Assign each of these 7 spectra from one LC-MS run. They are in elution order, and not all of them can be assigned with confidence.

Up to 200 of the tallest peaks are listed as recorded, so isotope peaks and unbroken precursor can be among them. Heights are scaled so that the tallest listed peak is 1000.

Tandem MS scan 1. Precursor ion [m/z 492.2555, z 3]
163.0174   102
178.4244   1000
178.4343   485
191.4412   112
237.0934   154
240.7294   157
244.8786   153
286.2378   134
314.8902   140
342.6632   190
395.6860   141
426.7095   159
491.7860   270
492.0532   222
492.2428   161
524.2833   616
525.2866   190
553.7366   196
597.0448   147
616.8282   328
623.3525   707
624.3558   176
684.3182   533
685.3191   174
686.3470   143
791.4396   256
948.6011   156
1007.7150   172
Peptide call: NQNRGNPAVSYVR (90%)
Error: +0.7 ppm; Protein's organism: Homo sapiens; Precursor neutral mass: 1473.745 Da
Explained peaks: [(524.2833, "y4"), (623.3525, "y5"), (791.4396, "y7"), (616.8282, "y11(2+)"), (684.3182, "b6"), (342.6632, "b6(2+)"), (426.7095, "b8(2+)"), (525.2866, "y4+i"), (624.3558, "y5+i"), (685.3191, "b6+i")]

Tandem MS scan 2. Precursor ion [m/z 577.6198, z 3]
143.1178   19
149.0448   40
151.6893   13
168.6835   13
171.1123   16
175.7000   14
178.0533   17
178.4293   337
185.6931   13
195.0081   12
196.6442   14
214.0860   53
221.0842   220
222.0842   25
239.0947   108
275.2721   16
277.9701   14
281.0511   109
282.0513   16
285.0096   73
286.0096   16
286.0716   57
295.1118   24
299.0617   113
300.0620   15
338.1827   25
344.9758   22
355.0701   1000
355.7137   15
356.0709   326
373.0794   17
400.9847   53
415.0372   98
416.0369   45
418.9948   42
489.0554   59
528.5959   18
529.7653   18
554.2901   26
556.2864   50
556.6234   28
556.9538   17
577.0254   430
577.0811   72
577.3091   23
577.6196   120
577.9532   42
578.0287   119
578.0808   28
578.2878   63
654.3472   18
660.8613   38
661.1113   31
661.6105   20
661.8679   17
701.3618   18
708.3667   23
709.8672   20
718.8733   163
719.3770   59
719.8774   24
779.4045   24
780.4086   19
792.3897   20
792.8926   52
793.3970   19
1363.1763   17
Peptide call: FM[Oxidation]ETVAEKALQEYR (90%)
Error: +1.8 ppm; Protein's organism: Homo sapiens; Precursor neutral mass: 1729.838 Da
Explained peaks: [(338.1827, "y2"), (708.3667, "y5"), (779.4045, "y6"), (554.2901, "y9(2+)"), (654.3472, "y11(2+)"), (718.8733, "y12(2+)"), (792.3897, "y13(2+)"), (528.5959, "y13(3+)"), (295.1118, "b2"), (709.8672, "y12-18(2+)"), (556.2864, "p-64(3+)"), (577.6196, "p(3+)"), (556.6234, "p-64(3+)+i"), (556.9538, "p-64(3+)+2i"), (577.9532, "p(3+)+i"), (578.2878, "p(3+)+2i"), (719.3770, "y12(2+)+i"), (719.8774, "y12(2+)+2i"), (780.4086, "y6+i")]

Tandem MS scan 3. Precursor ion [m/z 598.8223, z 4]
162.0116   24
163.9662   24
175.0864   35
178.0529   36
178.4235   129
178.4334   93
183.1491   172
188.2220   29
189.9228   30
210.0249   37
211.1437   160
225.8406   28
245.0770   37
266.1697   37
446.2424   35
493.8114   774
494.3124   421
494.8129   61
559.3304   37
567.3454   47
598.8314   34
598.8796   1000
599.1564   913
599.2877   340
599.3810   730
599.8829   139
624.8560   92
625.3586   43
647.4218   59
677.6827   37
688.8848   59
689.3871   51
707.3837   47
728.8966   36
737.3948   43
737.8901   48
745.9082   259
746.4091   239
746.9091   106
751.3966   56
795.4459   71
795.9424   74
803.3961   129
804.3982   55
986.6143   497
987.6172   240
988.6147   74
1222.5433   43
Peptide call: M[Oxidation]KGLIDEVNQDFTNRINKLK (90%)
Error: +0.9 ppm; Protein's organism: Homo sapiens; Precursor neutral mass: 2391.260 Da
Explained peaks: [(986.6143, "y8"), (493.8114, "y8(2+)"), (567.3454, "y9(2+)"), (624.8560, "y10(2+)"), (688.8848, "y11(2+)"), (745.9082, "y12(2+)"), (795.4459, "y13(2+)"), (446.2424, "b4"), (559.3304, "b5"), (803.3961, "b7"), (737.3948, "y12-17(2+)"), (245.0770, "DE internal"), (494.3124, "y8(2+)+i"), (494.8129, "y8(2+)+2i"), (625.3586, "y10(2+)+i"), (689.3871, "y11(2+)+i"), (737.8901, "y12-17(2+)+i"), (746.4091, "y12(2+)+i"), (746.9091, "y12(2+)+2i"), (795.9424, "y13(2+)+i"), (804.3982, "b7+i"), (987.6172, "y8+i"), (988.6147, "y8+2i")]

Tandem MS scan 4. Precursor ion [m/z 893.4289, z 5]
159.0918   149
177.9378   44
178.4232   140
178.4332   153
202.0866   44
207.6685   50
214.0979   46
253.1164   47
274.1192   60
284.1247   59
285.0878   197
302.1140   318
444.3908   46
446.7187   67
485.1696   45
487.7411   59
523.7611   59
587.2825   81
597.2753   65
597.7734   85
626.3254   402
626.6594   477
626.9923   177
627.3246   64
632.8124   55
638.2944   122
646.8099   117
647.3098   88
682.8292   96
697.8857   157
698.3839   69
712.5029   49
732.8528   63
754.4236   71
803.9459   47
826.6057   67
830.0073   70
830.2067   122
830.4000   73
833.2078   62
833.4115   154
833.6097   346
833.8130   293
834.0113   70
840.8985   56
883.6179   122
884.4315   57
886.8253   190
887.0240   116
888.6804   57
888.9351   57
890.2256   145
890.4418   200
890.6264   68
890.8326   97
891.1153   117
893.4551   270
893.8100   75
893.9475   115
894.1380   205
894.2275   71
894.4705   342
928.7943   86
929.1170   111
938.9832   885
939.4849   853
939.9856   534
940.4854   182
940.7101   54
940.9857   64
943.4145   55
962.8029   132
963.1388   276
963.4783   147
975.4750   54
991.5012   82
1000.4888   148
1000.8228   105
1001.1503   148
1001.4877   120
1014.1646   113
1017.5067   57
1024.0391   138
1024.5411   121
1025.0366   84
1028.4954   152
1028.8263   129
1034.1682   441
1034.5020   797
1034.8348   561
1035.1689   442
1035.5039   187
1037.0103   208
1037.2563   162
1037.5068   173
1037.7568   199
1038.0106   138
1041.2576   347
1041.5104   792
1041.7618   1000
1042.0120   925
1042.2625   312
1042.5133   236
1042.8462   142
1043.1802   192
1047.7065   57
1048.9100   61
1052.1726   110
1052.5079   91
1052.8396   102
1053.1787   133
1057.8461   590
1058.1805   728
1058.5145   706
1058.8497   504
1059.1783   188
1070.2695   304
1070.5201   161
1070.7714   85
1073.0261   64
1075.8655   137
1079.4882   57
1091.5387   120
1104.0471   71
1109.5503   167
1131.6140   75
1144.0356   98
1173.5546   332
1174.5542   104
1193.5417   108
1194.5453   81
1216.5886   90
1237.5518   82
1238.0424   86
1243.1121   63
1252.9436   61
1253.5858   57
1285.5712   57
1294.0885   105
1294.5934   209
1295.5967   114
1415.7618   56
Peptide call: WDPYKQGFGNVATNTDGKNYC[Carbamidomethyl]GLPGEYWLGNDKISQLTR (90%)
Error: +0.1 ppm; Protein's organism: Homo sapiens; Precursor neutral mass: 4462.108 Da
Explained peaks: [(1131.6140, "y10"), (938.9832, "y16(2+)"), (626.3254, "y16(3+)"), (1024.0391, "y18(2+)"), (1104.0471, "y19(2+)"), (928.7943, "y24(3+)"), (1000.4888, "y26(3+)"), (1034.1682, "y27(3+)"), (1057.8461, "y28(3+)"), (833.2078, "y37(5+)"), (302.1140, "b2"), (1079.4882, "b9"), (1193.5417, "b10"), (597.2753, "b10(2+)"), (646.8099, "b11(2+)"), (732.8528, "b13(2+)"), (1237.5518, "b22(2+)"), (1294.0885, "b23(2+)"), (638.2944, "b11-17(2+)"), (1285.5712, "b23-17(2+)"), (274.1192, "a2"), (284.1247, "PGE internal"), (159.0918, "imm. W"), (597.7734, "b10(2+)+i"), (626.6594, "y16(3+)+i"), (626.9923, "y16(3+)+2i"), (627.3246, "y16(3+)+3i"), (647.3098, "b11(2+)+i"), (833.4115, "y37(5+)+i"), (833.6097, "y37(5+)+2i"), (833.8130, "y37(5+)+3i"), (939.4849, "y16(2+)+i"), (939.9856, "y16(2+)+2i"), (940.4854, "y16(2+)+3i"), (1000.8228, "y26(3+)+i"), (1001.1503, "y26(3+)+2i"), (1001.4877, "y26(3+)+3i"), (1024.5411, "y18(2+)+i"), (1025.0366, "y18(2+)+2i"), (1034.5020, "y27(3+)+i"), (1034.8348, "y27(3+)+2i"), (1035.1689, "y27(3+)+3i"), (1058.1805, "y28(3+)+i"), (1058.5145, "y28(3+)+2i"), (1058.8497, "y28(3+)+3i"), (1194.5453, "b10+i"), (1294.5934, "b23(2+)+i")]

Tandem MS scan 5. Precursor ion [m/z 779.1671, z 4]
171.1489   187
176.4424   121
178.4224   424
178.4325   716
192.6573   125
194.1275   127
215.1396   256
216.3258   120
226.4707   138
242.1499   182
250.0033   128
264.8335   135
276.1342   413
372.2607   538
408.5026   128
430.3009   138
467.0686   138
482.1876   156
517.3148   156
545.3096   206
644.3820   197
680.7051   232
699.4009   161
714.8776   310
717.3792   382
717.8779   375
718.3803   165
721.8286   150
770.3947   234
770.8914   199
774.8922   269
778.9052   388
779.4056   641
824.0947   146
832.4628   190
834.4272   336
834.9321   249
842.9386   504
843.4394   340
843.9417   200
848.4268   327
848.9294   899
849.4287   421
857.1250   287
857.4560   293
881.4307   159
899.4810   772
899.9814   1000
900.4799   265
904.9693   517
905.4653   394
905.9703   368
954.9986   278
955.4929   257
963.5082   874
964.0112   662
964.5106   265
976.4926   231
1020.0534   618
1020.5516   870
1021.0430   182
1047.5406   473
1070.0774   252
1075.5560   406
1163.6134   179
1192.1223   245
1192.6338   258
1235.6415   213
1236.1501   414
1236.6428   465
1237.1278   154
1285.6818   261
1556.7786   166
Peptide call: GLFQVVSGGMVLQLQQGDQVWVEKDPKK (90%)
Error: +0.4 ppm; Protein's organism: Homo sapiens; Precursor neutral mass: 3112.639 Da
Explained peaks: [(372.2607, "y3"), (714.8776, "y12(2+)"), (842.9386, "y14(2+)"), (899.4810, "y15(2+)"), (963.5082, "y16(2+)"), (1020.0534, "y17(2+)"), (1163.6134, "y20(2+)"), (1192.1223, "y21(2+)"), (1235.6415, "y22(2+)"), (824.0947, "y22(3+)"), (857.1250, "y23(3+)"), (545.3096, "b5"), (644.3820, "b6"), (976.4926, "b10"), (1075.5560, "b11"), (770.3947, "y13-17(2+)"), (834.4272, "y14-17(2+)"), (954.9986, "y16-17(2+)"), (517.3148, "a5"), (770.8914, "y13-17(2+)+i"), (834.9321, "y14-17(2+)+i"), (843.4394, "y14(2+)+i"), (843.9417, "y14(2+)+2i"), (857.4560, "y23(3+)+i"), (899.9814, "y15(2+)+i"), (900.4799, "y15(2+)+2i"), (955.4929, "y16-17(2+)+i"), (964.0112, "y16(2+)+i"), (964.5106, "y16(2+)+2i"), (1020.5516, "y17(2+)+i"), (1192.6338, "y21(2+)+i"), (1236.1501, "y22(2+)+i"), (1236.6428, "y22(2+)+2i")]

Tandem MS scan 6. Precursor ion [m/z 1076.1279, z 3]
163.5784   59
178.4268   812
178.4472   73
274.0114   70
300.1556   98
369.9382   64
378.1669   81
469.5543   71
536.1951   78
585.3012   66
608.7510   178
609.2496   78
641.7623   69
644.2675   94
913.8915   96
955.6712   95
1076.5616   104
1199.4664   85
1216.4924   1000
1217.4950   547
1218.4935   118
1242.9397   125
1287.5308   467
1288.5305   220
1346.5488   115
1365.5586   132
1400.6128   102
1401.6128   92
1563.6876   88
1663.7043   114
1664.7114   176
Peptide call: VYDYYETDESVVAEYIAPC[Carbamidomethyl]STDTEHGNV (60%)
Precursor neutral mass: 3225.362 Da
Explained peaks: [(1216.4924, "y11"), (608.7510, "y11(2+)"), (1287.5308, "y12"), (644.2675, "y12(2+)"), (1400.6128, "y13"), (1563.6876, "y14"), (378.1669, "b3"), (1663.7043, "b14"), (1199.4664, "y11-17"), (1346.5488, "b11-18"), (300.1556, "VAE internal"), (609.2496, "y11(2+)+i"), (1217.4950, "y11+i"), (1218.4935, "y11+2i"), (1288.5305, "y12+i"), (1401.6128, "y13+i"), (1664.7114, "b14+i")]

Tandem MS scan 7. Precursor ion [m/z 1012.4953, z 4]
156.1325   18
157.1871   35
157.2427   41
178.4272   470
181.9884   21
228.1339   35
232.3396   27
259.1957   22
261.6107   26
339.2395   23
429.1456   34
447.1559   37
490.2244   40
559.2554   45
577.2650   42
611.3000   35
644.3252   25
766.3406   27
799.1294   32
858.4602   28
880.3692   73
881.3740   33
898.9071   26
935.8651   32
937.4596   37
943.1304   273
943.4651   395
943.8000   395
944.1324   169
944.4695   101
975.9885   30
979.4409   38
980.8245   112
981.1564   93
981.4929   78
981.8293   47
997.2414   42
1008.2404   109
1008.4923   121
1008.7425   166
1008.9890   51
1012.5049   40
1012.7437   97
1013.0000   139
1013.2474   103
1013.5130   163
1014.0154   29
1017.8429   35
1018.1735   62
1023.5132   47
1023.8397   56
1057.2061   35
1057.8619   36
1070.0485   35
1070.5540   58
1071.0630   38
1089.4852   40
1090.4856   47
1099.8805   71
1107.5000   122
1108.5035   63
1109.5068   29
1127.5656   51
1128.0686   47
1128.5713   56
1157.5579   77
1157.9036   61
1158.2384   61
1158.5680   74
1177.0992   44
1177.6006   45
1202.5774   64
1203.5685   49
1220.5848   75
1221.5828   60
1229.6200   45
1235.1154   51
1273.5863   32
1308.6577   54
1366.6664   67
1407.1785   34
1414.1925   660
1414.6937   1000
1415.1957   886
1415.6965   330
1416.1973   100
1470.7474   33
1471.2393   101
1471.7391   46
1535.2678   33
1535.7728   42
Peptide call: QSM[Oxidation]TLSSEVQIPDFDVDLGTILRVNDESTEGKTSYR (90%)
Error: +2.3 ppm; Protein's organism: Homo sapiens; Precursor neutral mass: 4045.952 Da
Explained peaks: [(1070.0485, "y19(2+)"), (1127.5656, "y20(2+)"), (1177.0992, "y21(2+)"), (1414.1925, "y25(2+)"), (943.1304, "y25(3+)"), (1470.7474, "y26(2+)"), (980.8245, "y26(3+)"), (1023.5132, "y27(3+)"), (577.2650, "b5"), (880.3692, "b8"), (979.4409, "b9"), (1107.5000, "b10"), (1220.5848, "b11"), (447.1559, "b4-17"), (559.2554, "b5-18"), (1089.4852, "b10-18"), (1202.5774, "b11-18"), (1008.2404, "p-17(4+)"), (228.1339, "VQ internal"), (881.3740, "b8+i"), (943.4651, "y25(3+)+i"), (943.8000, "y25(3+)+2i"), (944.1324, "y25(3+)+3i"), (981.1564, "y26(3+)+i"), (981.4929, "y26(3+)+2i"), (981.8293, "y26(3+)+3i"), (1008.4923, "p-17(4+)+i"), (1008.7425, "p-17(4+)+2i"), (1008.9890, "p-17(4+)+3i"), (1023.8397, "y27(3+)+i"), (1070.5540, "y19(2+)+i"), (1071.0630, "y19(2+)+2i"), (1090.4856, "b10-18+i"), (1108.5035, "b10+i"), (1109.5068, "b10+2i"), (1128.0686, "y20(2+)+i"), (1128.5713, "y20(2+)+2i"), (1177.6006, "y21(2+)+i"), (1221.5828, "b11+i"), (1414.6937, "y25(2+)+i"), (1415.1957, "y25(2+)+2i"), (1415.6965, "y25(2+)+3i"), (1471.2393, "y26(2+)+i"), (1471.7391, "y26(2+)+2i")]

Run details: The sample material stems from Homo sapiens. The sample: material: synovial fluid, immunoprecipitated; clinical group: rheumatoid arthritis. Enzymatic digestion was performed using trypsin. Data were collected with HCD fragmentation on Orbitrap Fusion Lumos.